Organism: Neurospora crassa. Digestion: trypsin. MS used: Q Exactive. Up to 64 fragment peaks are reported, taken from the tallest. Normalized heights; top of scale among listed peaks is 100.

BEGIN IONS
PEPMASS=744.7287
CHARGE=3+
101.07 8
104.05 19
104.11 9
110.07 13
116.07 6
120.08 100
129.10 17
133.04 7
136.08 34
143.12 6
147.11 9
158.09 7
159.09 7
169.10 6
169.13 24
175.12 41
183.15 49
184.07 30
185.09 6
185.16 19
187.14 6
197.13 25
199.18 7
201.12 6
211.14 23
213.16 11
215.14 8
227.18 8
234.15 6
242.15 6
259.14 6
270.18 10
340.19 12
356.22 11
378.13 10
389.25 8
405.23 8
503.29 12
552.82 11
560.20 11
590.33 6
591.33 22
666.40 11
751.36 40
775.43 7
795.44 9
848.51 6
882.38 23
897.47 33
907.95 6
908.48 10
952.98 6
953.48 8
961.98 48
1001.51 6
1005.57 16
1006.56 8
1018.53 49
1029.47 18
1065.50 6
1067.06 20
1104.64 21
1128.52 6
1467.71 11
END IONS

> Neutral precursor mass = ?
From (m/z − 1.00728) × 3 we get 2231.164 Da.

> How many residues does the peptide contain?
Number of residues: 19.

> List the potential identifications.
VPLEGIRPIEVFMC[Carbamidomethyl]SVVMR
Match probability: 99%
Not ruled out: none found

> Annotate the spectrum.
{"120.08": "immonium F", "1018.53": "y17++", "183.15": "internal PL-CO", "961.98": "y16++", "175.12": "y1", "751.36": "y6", "897.47": "y15++", "197.13": "b2", "169.13": "a2", "211.14": "internal PL", "591.33": "y5", "1104.64": "b10", "1067.06": "y18++", "104.05": "immonium M", "1029.47": "y8", "340.19": "internal PLE", "552.82": "b10++", "1467.71": "y12", "953.48": "y16-NH3++", "405.23": "y3", "133.04": "immonium C(cam)", "158.09": "y1-NH3", "1128.52": "y9", "952.98": "y16-H2O++"}

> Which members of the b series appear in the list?
b2 and b10.

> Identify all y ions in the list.
y1, y3, y5, y6, y8, y9, y12, y15, y16, y17 and y18.